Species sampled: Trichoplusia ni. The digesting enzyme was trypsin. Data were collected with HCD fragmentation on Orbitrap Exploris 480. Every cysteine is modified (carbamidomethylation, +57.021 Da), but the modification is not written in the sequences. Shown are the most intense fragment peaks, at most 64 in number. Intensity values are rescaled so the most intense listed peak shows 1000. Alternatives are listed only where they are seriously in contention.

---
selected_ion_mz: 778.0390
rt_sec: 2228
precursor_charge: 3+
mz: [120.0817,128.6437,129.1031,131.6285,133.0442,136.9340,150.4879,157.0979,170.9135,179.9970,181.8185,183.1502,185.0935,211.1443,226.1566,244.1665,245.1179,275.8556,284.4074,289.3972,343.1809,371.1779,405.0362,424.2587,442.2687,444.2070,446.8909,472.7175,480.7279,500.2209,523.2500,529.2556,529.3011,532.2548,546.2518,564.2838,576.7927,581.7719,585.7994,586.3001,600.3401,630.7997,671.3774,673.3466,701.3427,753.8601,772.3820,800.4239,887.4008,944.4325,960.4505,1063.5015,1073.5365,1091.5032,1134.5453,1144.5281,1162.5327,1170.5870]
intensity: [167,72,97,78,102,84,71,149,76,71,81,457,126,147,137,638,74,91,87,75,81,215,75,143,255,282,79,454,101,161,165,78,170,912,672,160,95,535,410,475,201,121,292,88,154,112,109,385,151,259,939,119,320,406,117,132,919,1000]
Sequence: SPLHEHAN[+0.9840]GFAPLCEAASPTPK
Confidence in the match: 0.98
Calculated monoisotopic mass: 2331.0954 Da | Bond coverage: 16 of 21 | Protein: Protein PRRC2C-like (LOC113493000, A0A7E5VE28) | Species: Trichoplusia ni | Observed mass: 2331.095 Da | Order taken from the database: S1-P2, L3-E5, P19-T20, P21-K22
Ions assigned:
120.08 imm. F
129.10 y1-18
133.04 imm. C(cam)
157.10 a2
183.15 internal PL-28
185.09 b2
211.14 internal PL
226.16 y2-18
244.17 y2
371.18 internal PLC
424.26 y4-18
442.27 y4
444.21 b8^2+
472.72 b9^2+
480.73 y9^2+
500.22 internal PLCE
529.30 y5
546.25 b10^2+
564.28 b5
576.79 y11-18^2+
581.77 b11^2+
585.80 y11^2+
586.30 y11^2+ M+1
600.34 y6
671.38 y7
673.35 a6
701.34 b6
772.38 b7
800.42 y8
887.40 b8
944.43 b9
960.45 y9
1063.50 a10
1073.54 y10
1091.50 b10
1134.55 a11
1144.53 b11-18
1162.53 b11
1170.59 y11